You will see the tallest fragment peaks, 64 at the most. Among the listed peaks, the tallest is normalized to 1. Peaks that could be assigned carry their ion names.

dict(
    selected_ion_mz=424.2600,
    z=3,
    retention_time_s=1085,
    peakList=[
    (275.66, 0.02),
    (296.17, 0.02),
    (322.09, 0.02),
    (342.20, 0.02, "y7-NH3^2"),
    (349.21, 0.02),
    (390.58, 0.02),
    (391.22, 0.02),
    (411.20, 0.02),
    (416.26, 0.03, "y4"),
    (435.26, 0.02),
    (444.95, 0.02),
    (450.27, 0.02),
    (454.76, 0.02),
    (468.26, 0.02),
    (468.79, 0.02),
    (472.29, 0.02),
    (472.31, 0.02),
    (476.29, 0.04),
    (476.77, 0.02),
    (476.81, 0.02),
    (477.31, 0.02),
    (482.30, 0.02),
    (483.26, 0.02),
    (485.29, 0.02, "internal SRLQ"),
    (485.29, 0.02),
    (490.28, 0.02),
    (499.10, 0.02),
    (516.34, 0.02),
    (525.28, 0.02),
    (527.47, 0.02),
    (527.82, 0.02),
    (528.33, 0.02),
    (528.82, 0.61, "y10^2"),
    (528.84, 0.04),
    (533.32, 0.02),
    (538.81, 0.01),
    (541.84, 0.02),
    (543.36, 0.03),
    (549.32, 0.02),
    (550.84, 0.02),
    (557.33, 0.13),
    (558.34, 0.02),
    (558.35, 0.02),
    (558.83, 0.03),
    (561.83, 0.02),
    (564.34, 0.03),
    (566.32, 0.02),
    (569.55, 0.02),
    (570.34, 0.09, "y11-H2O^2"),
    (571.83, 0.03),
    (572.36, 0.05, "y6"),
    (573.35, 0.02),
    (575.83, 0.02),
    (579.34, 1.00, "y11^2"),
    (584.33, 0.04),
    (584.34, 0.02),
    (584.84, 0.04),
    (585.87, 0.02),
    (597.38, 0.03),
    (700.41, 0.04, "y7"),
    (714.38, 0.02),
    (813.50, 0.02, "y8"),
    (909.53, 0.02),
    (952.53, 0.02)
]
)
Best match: LTSRLQGVRALG
Match probability: 99%
Molecular formula: C54H99N19O16
Monoisotopic mass: 1269.7517 Da
Error: +5.1 ppm
Intensity explained: 59%
Organism: Mus musculus
Residues whose order the peaks leave open: S3-R4, G7-V8, R9-G12

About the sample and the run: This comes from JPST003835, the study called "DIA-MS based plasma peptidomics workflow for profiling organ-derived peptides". The sample was sourced from Mus musculus. Sample details: material: liver; extract: endogenous peptide extract. Enzyme field: none; sample not digested. The instrument in this experiment was timsTOF HT.